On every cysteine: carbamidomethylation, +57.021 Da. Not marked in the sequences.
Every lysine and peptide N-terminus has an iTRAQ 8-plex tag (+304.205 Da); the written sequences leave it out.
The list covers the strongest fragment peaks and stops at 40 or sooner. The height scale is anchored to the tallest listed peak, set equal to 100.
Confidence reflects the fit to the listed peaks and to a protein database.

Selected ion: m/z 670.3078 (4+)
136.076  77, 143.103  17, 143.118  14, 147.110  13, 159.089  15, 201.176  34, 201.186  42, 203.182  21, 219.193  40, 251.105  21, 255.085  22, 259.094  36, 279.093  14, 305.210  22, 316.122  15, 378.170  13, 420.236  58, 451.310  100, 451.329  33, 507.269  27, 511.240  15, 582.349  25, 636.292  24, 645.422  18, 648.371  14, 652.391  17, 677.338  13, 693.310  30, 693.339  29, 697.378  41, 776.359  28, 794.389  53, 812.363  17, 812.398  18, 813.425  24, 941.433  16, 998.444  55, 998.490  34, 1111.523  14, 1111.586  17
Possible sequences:
* DSEGTFGIVDYTNYDDMK, 0.99
Mods: only the fixed ones
Formula: C103[13C]14H176N26[15N]2O41S
Calculated monoisotopic mass: 2677.2679 Da
Precursor mass error: -24.5 ppm
Matched intensity: 48%
Bonds covered: 10 of 17
Residues whose order the peaks leave open: E3-G4, I8-Y14
Marked peaks: 451.310: y1, 136.076: imm Y, 420.236: b1, 794.389: b5, 697.378: y3, 998.490: b7, 693.339: b4, 776.359: b5-H2O, 507.269: b2, 582.349: y2, 305.210: intact tag, 812.398: y4, 941.433: b6, 279.093: int. DY

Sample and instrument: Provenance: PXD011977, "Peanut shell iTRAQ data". Species sampled: Arachis hypogaea. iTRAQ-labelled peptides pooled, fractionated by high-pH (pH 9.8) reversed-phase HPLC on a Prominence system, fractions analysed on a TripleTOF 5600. The sample: run type: fraction series; material: shell; extract: high-pH reversed-phase peptide fraction; itraq channels: mixed treatment conditions. The digest was prepared with trypsin. Mass spectrometer used: TripleTOF 5600.